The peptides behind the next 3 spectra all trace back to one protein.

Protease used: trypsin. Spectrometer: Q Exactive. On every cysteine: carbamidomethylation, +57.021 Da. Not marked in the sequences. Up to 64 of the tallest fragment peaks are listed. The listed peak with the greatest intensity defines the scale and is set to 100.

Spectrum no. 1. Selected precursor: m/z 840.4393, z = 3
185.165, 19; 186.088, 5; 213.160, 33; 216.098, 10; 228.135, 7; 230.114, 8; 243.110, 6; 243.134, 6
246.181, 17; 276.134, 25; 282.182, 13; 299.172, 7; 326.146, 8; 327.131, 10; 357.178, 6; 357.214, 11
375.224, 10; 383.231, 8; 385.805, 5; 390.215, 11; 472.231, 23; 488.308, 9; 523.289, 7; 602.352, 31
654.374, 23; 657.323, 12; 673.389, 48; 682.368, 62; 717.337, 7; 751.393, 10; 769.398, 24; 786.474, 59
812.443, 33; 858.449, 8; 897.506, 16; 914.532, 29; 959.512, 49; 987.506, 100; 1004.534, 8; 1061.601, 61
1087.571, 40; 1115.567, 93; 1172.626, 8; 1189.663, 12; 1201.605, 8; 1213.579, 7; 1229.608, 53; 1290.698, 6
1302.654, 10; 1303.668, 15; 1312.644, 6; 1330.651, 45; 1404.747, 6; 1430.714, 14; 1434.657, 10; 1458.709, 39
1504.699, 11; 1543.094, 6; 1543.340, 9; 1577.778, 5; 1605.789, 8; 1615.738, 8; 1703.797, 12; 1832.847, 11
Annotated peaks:
246.181: y2 +VK
375.224: y3 +E
488.308: y4 +L
602.352: y5 +N
673.389: y6 +A
786.474: y7 +L
914.532: y8 +Q
1061.601: y9 +F
1189.663: y10 +Q
1290.698: y11 +T
1404.747: y12 +N
472.231: b4
682.368: b6 +PI
769.398: b7 +S
987.506: b9 +AF
1115.567: b10 +Q
1229.608: b11 +N
1330.651: b12 +T
1458.709: b13 +Q
1605.789: b14 +F
357.214: y3-H2O
897.506: y8-NH3
1172.626: y10-NH3
751.393: b7-H2O
1312.644: b12-H2O
657.323: b12-NH3++
654.374: a6
959.512: a9
1087.571: a10
1201.605: a11
1302.654: a12
1430.714: a13
1577.778: a14
186.088: int. AN
216.098: int. NT
228.135: int. NL
230.114: int. TQ
243.110: int. QN
243.134: int. LE
276.134: int. FQ
299.172: int. LAN
357.178: int. NLE
1303.668: a12 M+1
Call: (pyro)-QFGRPISAFQNTQFQLANLEVK (prob. 0.99)

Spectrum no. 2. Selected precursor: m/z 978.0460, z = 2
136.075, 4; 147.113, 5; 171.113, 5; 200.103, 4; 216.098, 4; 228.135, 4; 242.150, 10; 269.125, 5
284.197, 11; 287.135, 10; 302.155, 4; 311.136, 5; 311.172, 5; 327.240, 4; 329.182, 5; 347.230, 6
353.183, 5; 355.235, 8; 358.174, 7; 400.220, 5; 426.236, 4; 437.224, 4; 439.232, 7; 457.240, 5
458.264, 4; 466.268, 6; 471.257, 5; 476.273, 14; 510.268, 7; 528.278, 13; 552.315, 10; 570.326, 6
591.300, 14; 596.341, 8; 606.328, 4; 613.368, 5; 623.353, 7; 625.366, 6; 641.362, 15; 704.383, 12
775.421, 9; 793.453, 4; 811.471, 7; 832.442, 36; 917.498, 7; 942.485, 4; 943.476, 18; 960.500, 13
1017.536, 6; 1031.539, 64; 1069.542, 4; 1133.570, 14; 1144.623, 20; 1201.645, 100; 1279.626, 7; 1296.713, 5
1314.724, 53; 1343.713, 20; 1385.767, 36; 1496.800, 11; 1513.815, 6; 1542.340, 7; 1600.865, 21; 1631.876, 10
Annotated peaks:
147.113: y1 +K
347.230: y3 +TV
476.273: y4 +E
591.300: y5 +D
704.383: y6 +L
775.421: y7 +A
832.442: y8 +G
960.500: y9 +Q
1031.539: y10 +A
1144.623: y11 +L
1201.645: y12 +G
1314.724: y13 +L
1385.767: y14 +A
1513.815: y15 +Q
1600.865: y16 +S
171.113: b2 +IG
284.197: b3 +I
355.235: b4 +A
570.326: b6 +SQ
641.362: b7 +A
811.471: b9 +LG
458.264: y4-H2O
942.485: y9-H2O
943.476: y9-NH3
1296.713: y13-H2O
1496.800: y15-NH3
552.315: b6-H2O
623.353: b7-H2O
793.453: b9-H2O
327.240: a4
613.368: a7
200.103: int. QA
216.098: int. SQ
242.150: int. GIA
269.125: int. ASQ-H2O
287.135: int. ASQ
329.182: int. GIAS
358.174: int. ASQA
400.220: int. IASQ
Call: IGIASQALGLAQGALDETVK (prob. 0.99)

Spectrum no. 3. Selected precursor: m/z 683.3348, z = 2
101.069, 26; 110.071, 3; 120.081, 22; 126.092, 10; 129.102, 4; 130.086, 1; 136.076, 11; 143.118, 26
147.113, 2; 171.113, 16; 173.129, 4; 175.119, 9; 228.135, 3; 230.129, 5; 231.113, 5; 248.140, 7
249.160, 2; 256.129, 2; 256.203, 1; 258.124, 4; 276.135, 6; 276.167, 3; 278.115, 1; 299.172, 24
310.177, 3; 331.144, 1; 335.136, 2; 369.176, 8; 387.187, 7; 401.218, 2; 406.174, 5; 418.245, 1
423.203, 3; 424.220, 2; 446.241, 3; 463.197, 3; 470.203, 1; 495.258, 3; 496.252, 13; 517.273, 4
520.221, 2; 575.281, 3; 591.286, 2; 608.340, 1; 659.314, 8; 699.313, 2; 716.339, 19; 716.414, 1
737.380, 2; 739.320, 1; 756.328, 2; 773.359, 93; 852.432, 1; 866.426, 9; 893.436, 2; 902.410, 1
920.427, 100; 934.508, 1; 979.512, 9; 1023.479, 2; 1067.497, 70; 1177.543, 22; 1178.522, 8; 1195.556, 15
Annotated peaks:
175.119: y1 +R
276.167: y2 +T
496.252: y4 +GY
659.314: y5 +Y
716.339: y6 +G
773.359: y7 +G
387.187: y7++
920.427: y8 +F
1067.497: y9 +F
1195.556: y10 +Q
171.113: b2 +AV
299.172: b3 +Q
446.241: b4 +F
699.313: y6-NH3
756.328: y7-NH3
902.410: y8-H2O
1177.543: y10-H2O
1178.522: y10-NH3
143.118: a2
418.245: a4
228.135: int. VQ
248.140: int. QF-CO
276.135: int. QF
278.115: int. GGY
335.136: int. GGYG
423.203: int. QFF
120.081: immonium F
136.076: immonium Y
Call: AVQFFGGYGYTR (prob. 0.99)

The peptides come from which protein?
Cyclohex-1-ene-1-carbonyl-CoA dehydrogenase (bcd, A0A0B7GY05, Treponema phagedenis).

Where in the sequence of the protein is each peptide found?
IGIASQALGLAQGALDETVK (246-265), QFGRPISAFQNTQFQLANLEVK (272-293), AVQFFGGYGYTR (336-347).

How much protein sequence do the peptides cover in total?
Coverage = 54/381 residues = 14%.